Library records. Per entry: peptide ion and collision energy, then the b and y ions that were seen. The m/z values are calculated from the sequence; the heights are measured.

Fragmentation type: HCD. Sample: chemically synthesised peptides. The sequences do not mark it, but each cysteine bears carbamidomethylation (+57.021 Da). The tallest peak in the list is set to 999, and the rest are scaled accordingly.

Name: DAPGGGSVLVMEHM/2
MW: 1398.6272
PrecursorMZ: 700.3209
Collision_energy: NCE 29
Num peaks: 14
187.071 20 b2
287.117 60 y2
416.160 20 y3
547.200 70 y4
607.289 999 y12^2
642.807 10 y13^2
646.269 50 y5
759.353 50 y6
858.421 20 y7
945.453 10 y8
1002.475 20 y9
1059.496 30 y10
1116.518 50 y11
1213.570 20 y12

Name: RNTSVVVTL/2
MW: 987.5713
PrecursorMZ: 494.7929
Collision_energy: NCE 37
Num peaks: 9
132.102 200 y1
233.150 509 y2
271.151 20 b2
372.199 10 b3
459.231 110 b4
558.299 699 b5
657.368 999 b6
756.436 330 b7
857.484 40 b8

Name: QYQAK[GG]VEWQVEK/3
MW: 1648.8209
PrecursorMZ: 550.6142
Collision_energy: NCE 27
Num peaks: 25
147.113 180 y1
276.155 190 y2
292.129 120 b2
345.184 60 y5^2
367.185 40 b5^2
375.224 230 y3
409.706 20 y6^2
416.719 10 b6^2
420.188 50 b3
459.240 50 y7^2
481.241 20 b7^2
491.225 130 b4
503.282 250 y4
574.280 10 b8^2
580.309 180 y8^2
615.828 190 y9^2
679.857 50 y10^2
689.362 999 y5
733.363 60 b5
761.388 60 y11^2
818.404 929 y6
832.431 30 b6
917.473 509 y7
1159.611 20 y8
1230.648 20 y9

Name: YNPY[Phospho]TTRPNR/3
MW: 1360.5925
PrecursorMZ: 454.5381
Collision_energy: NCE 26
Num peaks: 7
175.119 10 y1
278.114 80 b2
372.709 20 y6^2
386.215 30 y3
494.224 30 y7^2
542.750 999 y8^2
599.772 90 y9^2

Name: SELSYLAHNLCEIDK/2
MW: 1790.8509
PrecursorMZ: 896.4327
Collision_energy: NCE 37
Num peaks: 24
147.113 210 y1
217.082 999 b2
262.140 450 y2
330.166 240 b3
375.224 150 y3
417.198 160 b4
504.266 80 y4
514.745 110 y8^2
580.261 40 b5
606.806 30 y10^2
664.297 210 y5
693.345 40 b6
777.381 150 y6
891.424 260 y7
901.441 80 b8
1015.484 90 b9
1028.483 300 y8
1099.520 240 y9
1128.568 50 b10
1212.604 150 y10
1288.599 30 b11
1375.667 80 y11
1417.642 70 b12
1462.699 70 y12

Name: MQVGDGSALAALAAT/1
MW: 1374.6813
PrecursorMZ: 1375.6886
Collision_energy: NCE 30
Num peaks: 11
260.106 869 b2
359.175 260 b3
531.223 370 b5
588.245 120 b6
675.277 260 b7
746.314 789 b8
859.398 689 b9
930.435 899 b10
1001.472 999 b11
1114.556 370 b12
1185.593 170 b13

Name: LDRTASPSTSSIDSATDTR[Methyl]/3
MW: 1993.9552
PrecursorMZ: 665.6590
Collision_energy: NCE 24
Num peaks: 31
229.118 10 b2
290.182 90 y2
390.180 10 y7^2
405.209 50 y3
414.714 30 b8^2
446.722 60 y8^2
465.238 90 b9^2
490.238 20 y9^2
506.257 260 y4
508.754 60 b10^2
533.754 40 y10^2
552.270 110 b11^2
557.304 40 b5
577.294 200 y5
584.278 30 y11^2
608.812 80 b12^2
644.336 170 b6
664.326 350 y6
666.326 270 b13^2
676.320 70 y13^2
709.842 130 b14^2
745.360 60 b15^2
779.353 999 y7
795.884 30 b16^2
828.421 80 b8
892.437 210 y8
929.469 90 b9
979.469 120 y9
1016.501 70 b10
1066.501 60 y10
1103.533 160 b11

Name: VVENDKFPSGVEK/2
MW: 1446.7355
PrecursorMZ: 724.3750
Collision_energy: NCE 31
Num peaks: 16
147.113 230 y1
199.144 450 b2
276.155 170 y2
328.187 100 b3
432.245 110 y4
560.785 180 y10^2
616.330 999 y6
625.307 549 y11^2
674.841 380 y12^2
763.398 500 y7
832.420 230 b7
891.493 230 y8
1006.520 200 y9
1120.563 310 y10
1172.595 70 b11
1249.606 290 y11

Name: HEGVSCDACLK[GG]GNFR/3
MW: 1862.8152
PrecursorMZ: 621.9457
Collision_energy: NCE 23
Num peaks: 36
175.119 90 y1
255.619 40 b5^2
267.109 270 b2
322.187 80 y2
368.198 180 y5^2
393.148 90 b7^2
423.199 150 b4
424.741 230 y6^2
428.666 220 b8^2
436.230 80 y3
493.252 999 y4
504.756 400 y7^2
508.682 120 b9^2
510.231 90 b5
540.274 400 y8^2
565.224 50 b10^2
597.788 40 y9^2
670.261 60 b6
677.803 70 y10^2
686.293 350 b11^2
714.803 20 b12^2
721.319 150 y11^2
735.390 719 y5
770.853 50 y12^2
771.825 50 b13^2
785.288 490 b7
799.364 509 y13^2
845.359 60 b14^2
848.474 440 y6
856.325 470 b8
863.885 260 y14^2
1008.504 310 y7
1016.356 340 b9
1079.542 50 y8
1129.440 210 b10
1194.568 30 y9

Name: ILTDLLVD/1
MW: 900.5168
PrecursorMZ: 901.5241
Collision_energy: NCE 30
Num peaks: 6
227.175 260 b2
233.113 60 y2
443.250 999 b4
556.334 759 b5
669.418 150 b6
768.487 60 b7